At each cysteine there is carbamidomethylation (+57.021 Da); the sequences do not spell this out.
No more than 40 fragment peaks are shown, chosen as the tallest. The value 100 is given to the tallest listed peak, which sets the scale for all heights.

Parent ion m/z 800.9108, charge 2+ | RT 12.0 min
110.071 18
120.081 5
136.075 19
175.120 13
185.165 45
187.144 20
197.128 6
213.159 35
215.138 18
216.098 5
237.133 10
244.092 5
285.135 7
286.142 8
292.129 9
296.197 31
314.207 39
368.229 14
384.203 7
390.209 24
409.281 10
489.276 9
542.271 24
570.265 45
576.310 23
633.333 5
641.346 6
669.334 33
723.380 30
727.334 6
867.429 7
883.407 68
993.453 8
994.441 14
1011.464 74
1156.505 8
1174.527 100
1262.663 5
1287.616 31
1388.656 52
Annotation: 175.120 [y1], 390.209 [y3], 489.276 [y4], 576.310 [y5], 723.380 [y6], 883.407 [y7], 1011.464 [y8], 1174.527 [y9], 1287.616 [y10], 1388.656 [y11], 213.159 [b2], 314.207 [b3], 993.453 [y8-H2O], 994.441 [y8-NH3], 296.197 [b3-H2O], 409.281 [b4-H2O], 185.165 [a2], 187.144 [int(IT-CO)], 197.128 [int(IT-H2O)], 215.138 [int(IT)], 216.098 [int(SQ)], 292.129 [int(YQ)], 120.081 [imm F], 136.075 [imm Y]
Call: VITLYQCFSVSQR
Certainty: 99%
Modifications: only the fixed ones
Formula: C71H113N19O21S
Theoretical neutral mass: 1599.8079 Da
Matched intensity: 77%
Cleavages seen: 10 of 12
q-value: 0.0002
Order taken from the database: V1-I2, S11-Q12

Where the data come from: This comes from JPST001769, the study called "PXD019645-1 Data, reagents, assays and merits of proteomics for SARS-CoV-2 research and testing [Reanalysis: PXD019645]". Proteins were proteolysed with trypsin. The peptides were measured on Orbitrap Fusion Lumos.